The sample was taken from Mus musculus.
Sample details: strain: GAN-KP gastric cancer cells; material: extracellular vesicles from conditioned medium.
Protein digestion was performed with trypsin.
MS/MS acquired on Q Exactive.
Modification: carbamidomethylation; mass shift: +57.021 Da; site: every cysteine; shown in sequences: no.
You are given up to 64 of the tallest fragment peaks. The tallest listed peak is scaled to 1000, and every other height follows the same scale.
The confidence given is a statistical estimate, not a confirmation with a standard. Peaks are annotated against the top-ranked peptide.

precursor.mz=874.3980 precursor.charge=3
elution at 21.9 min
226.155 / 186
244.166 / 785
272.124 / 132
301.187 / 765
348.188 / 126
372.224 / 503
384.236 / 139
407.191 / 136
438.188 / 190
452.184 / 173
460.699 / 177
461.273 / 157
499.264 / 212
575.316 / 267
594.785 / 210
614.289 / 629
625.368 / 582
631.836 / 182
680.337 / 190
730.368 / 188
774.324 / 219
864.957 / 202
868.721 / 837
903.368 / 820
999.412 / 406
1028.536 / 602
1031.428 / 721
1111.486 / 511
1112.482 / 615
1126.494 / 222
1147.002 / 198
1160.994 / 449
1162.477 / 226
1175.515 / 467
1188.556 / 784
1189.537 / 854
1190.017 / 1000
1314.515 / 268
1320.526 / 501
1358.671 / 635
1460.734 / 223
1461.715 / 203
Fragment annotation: y2 244.166 | y3 301.187 | y4 372.224 | y7 625.368 | y10 1028.536 | y11 1188.556 | y11++ 594.785 | y13 1358.671 | y14++ 730.368 | b4 384.236 | b5 499.264 | b6 614.289 | b7 774.324 | b8 903.368 | b8++ 452.184 | b9 1031.428 | b10 1162.477 | b12 1320.526 | b21++ 1160.994 | y2-H2O 226.155 | precursor-NH3+++ 868.721
Peptide call: GAVRDDCEQMTGLCSCRPGVAGPK (confidence 0.99)
Elemental formula: C103H173N35O37S4
Theoretical neutral mass: 2620.1614 Da
Explained intensity: 60%
Backbone bonds with an ion: 15 of 23
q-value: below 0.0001
Source protein: Agrin (Agrn, A2ASQ1)
Taxon: Mus musculus
Residues whose order the peaks leave open: G1-R4, S15-R17, P18-V20, P23-K24